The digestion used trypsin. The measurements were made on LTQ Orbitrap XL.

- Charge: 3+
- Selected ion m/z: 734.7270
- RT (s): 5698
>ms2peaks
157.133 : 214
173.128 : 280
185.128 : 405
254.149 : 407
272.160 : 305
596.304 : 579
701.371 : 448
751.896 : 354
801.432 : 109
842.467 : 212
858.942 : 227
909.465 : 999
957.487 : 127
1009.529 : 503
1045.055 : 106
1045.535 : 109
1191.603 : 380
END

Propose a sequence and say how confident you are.
IASITDVTPIPHN[Deamidated]GC[Carbamidomethyl]RPPKK, near certain

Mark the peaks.
a(2) at 157.133; b(2) at 185.128; b(3)-H2O at 254.149; b(3) at 272.160; y(10)++ at 596.304; y(12)++ at 701.371; y(13)++ at 751.896; b(8) at 801.432; y(7) at 842.467; y(15)++ at 858.942; y(16)++ at 909.465; y(8) at 957.487; y(18)++ at 1009.529; y(19)++ at 1045.055; y(10) at 1191.603